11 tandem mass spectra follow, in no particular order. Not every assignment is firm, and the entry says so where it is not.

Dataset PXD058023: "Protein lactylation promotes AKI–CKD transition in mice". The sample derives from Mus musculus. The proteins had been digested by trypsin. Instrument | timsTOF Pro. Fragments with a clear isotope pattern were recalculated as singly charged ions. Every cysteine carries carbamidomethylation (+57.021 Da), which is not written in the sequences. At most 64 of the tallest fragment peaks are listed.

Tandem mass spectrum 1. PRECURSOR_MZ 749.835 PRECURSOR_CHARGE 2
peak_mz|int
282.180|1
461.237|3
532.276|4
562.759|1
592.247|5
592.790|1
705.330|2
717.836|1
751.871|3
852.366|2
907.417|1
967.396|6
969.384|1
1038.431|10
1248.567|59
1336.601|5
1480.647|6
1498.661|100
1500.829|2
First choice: YSPIADM(ox)LCEAGR (prob. 99%)
Molecular formula: C62H99N17O22S2 | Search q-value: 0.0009
Fragment matches: y5 (592.247) | y6 (705.330) | y7 (852.366) | y8 (967.396) | y9 (1038.431) | y11 (1248.567) | b4 (461.237) | b5 (532.276) | b8 (907.417) | prec-CH4SO(2+) (717.836) | prec (1498.661) | internal PIA (282.180)

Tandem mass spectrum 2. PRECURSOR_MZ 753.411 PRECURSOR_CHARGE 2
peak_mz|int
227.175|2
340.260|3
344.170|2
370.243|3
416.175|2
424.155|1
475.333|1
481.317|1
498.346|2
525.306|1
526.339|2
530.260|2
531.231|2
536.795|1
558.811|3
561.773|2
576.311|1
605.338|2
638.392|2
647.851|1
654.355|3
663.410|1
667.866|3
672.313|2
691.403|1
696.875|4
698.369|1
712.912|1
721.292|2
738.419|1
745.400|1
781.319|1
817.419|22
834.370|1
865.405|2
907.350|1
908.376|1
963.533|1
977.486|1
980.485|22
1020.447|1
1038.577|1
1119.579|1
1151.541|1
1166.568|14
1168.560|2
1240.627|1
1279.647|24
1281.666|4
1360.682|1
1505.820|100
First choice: LILWYYEHQLK (prob. 99%)
Molecular formula: C75H108N16O17 | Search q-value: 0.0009
Fragment matches: y5 (654.355) | y6 (817.419) | y7 (980.485) | y8 (1166.568) | y9 (1279.647) | y10(2+) (696.875) | b2 (227.175) | b3 (340.260) | b4 (526.339) | y3-H2O (370.243) | a4 (498.346) | prec (1505.820)

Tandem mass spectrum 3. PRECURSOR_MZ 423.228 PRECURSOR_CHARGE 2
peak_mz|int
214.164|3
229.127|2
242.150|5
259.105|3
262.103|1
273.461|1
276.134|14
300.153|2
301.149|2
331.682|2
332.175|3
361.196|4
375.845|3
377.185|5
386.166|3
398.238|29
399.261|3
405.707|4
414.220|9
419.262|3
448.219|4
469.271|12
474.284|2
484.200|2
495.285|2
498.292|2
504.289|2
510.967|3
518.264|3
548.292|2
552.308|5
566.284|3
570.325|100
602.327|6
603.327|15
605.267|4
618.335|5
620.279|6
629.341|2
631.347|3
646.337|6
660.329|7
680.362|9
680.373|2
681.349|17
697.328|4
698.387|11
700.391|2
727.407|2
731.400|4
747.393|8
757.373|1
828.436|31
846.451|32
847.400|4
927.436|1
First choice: FQTAPPGK (prob. 70%)
Fragment matches: y4 (398.238) | y5 (469.271) | y6 (570.325) | y7 (698.387) | b2 (276.134) | b3 (377.185) | b4 (448.219) | y6-H2O (552.308) | y7-H2O (680.373) | y7-NH3 (681.349) | b2-NH3 (259.105) | prec-H2O(2+) (414.220) | internal QTA (301.149)

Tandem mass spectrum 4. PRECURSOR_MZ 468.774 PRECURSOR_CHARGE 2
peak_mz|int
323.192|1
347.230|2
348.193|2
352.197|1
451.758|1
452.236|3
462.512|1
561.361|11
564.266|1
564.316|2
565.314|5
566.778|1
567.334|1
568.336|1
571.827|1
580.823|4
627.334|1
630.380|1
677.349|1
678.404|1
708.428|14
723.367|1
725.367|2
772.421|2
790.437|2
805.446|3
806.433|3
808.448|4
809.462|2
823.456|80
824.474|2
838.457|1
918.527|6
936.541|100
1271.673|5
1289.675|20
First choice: no reliable match

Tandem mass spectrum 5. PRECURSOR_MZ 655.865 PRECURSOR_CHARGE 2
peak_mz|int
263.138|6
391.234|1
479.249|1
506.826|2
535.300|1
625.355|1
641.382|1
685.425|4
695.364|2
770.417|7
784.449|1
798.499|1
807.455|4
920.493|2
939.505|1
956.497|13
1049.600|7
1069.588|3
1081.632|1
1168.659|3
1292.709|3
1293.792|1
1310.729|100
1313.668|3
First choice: no confident match

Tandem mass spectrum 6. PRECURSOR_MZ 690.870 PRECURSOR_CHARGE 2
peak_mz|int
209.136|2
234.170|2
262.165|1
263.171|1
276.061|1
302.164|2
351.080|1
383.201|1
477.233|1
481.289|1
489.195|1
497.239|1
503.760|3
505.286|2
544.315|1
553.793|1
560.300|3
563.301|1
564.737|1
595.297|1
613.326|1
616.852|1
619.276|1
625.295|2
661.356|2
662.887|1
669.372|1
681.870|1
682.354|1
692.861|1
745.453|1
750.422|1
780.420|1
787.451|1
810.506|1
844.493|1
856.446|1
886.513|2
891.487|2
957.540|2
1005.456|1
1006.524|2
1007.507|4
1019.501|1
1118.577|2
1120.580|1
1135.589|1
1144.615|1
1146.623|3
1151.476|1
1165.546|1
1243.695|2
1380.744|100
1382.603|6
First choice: unidentified

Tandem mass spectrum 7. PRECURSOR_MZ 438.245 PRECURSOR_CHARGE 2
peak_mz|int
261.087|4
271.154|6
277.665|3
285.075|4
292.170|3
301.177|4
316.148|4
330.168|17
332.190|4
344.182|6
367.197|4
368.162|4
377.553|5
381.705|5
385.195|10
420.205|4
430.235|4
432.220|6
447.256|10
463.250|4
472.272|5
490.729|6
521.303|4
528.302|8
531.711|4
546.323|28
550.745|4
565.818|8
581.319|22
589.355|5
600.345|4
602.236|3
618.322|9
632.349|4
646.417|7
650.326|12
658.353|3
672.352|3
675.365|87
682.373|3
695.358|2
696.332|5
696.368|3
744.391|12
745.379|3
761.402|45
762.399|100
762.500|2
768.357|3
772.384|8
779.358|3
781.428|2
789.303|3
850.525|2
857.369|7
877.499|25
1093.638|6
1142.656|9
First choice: LSEVVGSGK (prob. 90%)
Molecular formula: C37H66N10O14 | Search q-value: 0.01
Fragment matches: y5 (447.256) | y6 (546.323) | y7 (675.365) | y8 (762.399) | y8(2+) (381.705) | b3 (330.168) | b5 (528.302) | b7 (672.352) | y8-H2O (744.391) | y8-NH3 (745.379) | internal SEV (316.148)

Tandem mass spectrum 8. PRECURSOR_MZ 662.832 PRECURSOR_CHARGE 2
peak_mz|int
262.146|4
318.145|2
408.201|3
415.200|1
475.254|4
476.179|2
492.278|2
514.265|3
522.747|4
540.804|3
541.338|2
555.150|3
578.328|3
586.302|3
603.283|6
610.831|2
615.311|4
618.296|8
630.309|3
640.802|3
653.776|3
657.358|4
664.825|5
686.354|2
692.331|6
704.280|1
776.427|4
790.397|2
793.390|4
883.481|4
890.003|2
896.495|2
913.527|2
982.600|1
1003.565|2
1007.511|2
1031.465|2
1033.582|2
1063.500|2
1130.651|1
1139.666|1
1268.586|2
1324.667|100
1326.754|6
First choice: no peptide assigned

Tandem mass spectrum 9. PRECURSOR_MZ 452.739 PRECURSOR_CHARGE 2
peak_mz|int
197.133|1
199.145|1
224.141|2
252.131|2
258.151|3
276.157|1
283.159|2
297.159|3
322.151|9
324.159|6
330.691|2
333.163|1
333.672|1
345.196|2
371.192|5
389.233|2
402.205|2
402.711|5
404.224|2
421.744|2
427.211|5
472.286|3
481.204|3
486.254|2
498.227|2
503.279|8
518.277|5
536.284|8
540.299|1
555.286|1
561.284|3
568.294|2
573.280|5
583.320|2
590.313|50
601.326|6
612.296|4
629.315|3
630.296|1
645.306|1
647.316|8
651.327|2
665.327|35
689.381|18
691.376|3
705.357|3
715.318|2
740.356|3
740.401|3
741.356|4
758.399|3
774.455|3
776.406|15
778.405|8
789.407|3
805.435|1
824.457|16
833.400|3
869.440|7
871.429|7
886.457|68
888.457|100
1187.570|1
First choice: QSVSNLEK (prob. 95%)
Molecular formula: C37H65N11O15 | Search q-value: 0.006
Fragment matches: y2 (276.157) | y3 (389.233) | y4 (503.279) | y5 (590.313) | y6 (689.381) | y6(2+) (345.196) | y7 (776.406) | b4 (402.205) | b6 (629.315) | y4-NH3 (486.254) | y5-NH3 (573.280) | y7-H2O (758.399) | b3-H2O (297.159) | b5-H2O (498.227) | b6-NH3 (612.296) | b7-H2O (740.356) | b7-NH3 (741.356) | a6 (601.326)

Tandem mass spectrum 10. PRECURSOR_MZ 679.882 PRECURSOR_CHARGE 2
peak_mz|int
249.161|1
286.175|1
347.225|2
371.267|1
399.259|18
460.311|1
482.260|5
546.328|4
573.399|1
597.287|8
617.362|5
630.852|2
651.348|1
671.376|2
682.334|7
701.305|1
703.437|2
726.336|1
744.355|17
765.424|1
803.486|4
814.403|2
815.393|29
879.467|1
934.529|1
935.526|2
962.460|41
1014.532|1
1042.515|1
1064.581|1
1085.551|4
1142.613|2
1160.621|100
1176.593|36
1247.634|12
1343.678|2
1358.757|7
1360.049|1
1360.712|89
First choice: no peptide assigned

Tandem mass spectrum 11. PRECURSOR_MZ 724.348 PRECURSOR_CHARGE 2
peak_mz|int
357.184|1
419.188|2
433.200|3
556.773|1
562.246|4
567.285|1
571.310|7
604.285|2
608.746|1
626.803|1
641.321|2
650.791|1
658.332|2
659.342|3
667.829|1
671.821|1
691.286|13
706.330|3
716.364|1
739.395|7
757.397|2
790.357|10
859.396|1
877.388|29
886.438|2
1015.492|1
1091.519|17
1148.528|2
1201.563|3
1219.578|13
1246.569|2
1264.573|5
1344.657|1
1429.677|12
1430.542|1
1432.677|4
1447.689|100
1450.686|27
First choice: none found